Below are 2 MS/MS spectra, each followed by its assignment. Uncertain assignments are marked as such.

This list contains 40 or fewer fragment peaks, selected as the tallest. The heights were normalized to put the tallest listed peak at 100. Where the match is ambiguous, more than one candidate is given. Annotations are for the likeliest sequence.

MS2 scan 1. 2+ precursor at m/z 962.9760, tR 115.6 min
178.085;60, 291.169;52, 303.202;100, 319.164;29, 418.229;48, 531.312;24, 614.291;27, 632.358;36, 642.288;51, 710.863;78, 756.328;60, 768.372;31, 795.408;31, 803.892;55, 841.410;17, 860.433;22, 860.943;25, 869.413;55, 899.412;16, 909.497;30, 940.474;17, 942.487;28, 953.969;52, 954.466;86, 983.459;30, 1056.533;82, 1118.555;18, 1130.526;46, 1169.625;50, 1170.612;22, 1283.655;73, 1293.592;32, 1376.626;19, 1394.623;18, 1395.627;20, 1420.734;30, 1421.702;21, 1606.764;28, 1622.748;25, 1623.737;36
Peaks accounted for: 303.20: y3, 418.23: y4, 531.31: y5, 632.36: y6, 942.49: y8, 1056.53: y9, 1169.63: y10, 1283.66: y11, 1420.73: y12, 710.86: y12++, 768.37: y13++, 1606.76: y14, 803.89: y14++, 860.43: y15++, 319.16: b2, 642.29: b5, 756.33: b6, 869.41: b7, 983.46: b8, 1130.53: b9, 1293.59: b10, 1394.62: b11, 1622.75: b13, 1376.63: b11-H2O, 178.09: a1, 291.17: a2, 614.29: a5, 953.97: p-H2O++, 954.47: p-NH3++, 1395.63: b11 13C
Sequences that fit:
  (+42.01)-YIADHNINFYTIDGVK	0.25

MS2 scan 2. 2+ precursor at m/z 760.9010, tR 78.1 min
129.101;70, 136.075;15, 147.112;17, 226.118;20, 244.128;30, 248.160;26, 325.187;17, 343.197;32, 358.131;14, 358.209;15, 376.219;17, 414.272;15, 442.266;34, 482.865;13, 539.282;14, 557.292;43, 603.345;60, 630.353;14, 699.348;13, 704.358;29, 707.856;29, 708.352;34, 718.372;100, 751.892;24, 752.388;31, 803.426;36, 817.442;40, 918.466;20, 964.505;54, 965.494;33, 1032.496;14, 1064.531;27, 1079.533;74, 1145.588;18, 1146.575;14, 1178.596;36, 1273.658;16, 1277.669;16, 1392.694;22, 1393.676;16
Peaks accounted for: 147.11: y1, 248.16: y2, 376.22: y3, 603.35: y5, 718.37: y6, 817.44: y7, 964.51: y8, 1079.53: y9, 1178.60: y10, 1277.67: y11, 1392.69: y12, 244.13: b2, 343.20: b3, 442.27: b4, 557.29: b5, 704.36: b6, 803.43: b7, 1032.50: b9, 1145.59: b10, 129.10: y1-H2O, 358.21: y3-H2O, 226.12: b2-H2O, 325.19: b3-H2O, 539.28: b5-H2O, 414.27: a4, 751.89: p-H2O++, 752.39: p-NH3++
Sequences that fit:
  KDVVDFVN(+0.98)NIQTK	0.98

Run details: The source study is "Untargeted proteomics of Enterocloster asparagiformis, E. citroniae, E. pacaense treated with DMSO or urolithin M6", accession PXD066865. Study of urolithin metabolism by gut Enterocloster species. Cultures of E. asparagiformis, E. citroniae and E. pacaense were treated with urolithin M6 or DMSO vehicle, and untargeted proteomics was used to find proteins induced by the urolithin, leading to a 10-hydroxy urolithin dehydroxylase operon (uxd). Anaerobic cultures treated 4 h with 50 µM urolithin M6 or DMSO; cells pelleted, PBS-washed, sonicated in Tris/NaCl lysis buffer with protease inhibitors; soluble proteins analysed by untargeted LC-MS/MS on an Orbitrap Fusion. Sample conditions: material: cell lysate; treatment: vehicle (DMSO); time: 4 h. Cleaved with trypsin. The measurements were made on Orbitrap Fusion.